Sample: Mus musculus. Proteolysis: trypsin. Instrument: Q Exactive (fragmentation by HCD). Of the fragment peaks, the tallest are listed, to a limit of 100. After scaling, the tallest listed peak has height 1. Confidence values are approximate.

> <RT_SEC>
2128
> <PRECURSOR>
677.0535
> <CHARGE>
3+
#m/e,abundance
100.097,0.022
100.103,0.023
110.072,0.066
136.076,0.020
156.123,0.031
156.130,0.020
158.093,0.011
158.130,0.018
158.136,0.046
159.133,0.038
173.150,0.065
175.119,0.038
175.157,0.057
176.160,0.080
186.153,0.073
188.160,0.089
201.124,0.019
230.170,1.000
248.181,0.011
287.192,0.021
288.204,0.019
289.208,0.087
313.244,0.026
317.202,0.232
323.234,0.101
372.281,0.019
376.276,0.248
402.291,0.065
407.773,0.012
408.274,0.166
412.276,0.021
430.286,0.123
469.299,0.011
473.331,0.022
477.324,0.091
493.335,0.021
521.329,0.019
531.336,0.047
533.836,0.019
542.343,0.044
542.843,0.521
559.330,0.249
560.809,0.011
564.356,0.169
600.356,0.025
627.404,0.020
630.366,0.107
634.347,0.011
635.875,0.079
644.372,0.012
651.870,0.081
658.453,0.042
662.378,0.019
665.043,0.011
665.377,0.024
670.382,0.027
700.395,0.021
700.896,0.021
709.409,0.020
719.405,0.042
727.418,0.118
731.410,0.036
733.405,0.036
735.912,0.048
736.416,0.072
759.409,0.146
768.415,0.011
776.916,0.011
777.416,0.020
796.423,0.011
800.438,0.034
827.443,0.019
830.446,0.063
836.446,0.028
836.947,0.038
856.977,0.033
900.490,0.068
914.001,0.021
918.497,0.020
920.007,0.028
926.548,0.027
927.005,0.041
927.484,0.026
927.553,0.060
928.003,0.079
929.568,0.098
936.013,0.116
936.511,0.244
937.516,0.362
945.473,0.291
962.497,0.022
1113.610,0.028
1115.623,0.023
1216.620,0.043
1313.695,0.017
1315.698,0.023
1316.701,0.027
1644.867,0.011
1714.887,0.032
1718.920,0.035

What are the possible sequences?
* [+229.1629]-SLEAQ[+0.9840]ADK[+229.1629]YSTK[+229.1629] 99%

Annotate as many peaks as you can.
136.076 = immonium Y, 230.170 = intact tag, 289.208 = a1, 317.202 = b1, 376.276 = y1, 402.291 = a2, 412.276 = b2-18, 430.286 = b2, 477.324 = y2, 493.335 = int K[+229.1629]Y-28, 521.329 = int K[+229.1629]Y, 531.336 = a3, 533.836 = y5-18^2+, 542.843 = y5^2+, 559.330 = b3, 564.356 = y3, 600.356 = y6^2+, 630.366 = b4, 635.875 = y7^2+, 651.870 = b8^2+, 700.395 = y8^2+, 700.896 = y8^2+ 13C, 709.409 = y4-18, 727.418 = y4, 731.410 = a5, 733.405 = b9^2+, 735.912 = y9^2+, 736.416 = y9^2+ 13C, 759.409 = b5, 776.916 = b10^2+, 777.416 = b10^2+ 13C, 800.438 = y10^2+, 827.443 = b11^2+, 830.446 = b6, 856.977 = y11^2+, 945.473 = b7

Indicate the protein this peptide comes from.
Tropomyosin beta chain (Tpm2, P58774), residues 206 to 217.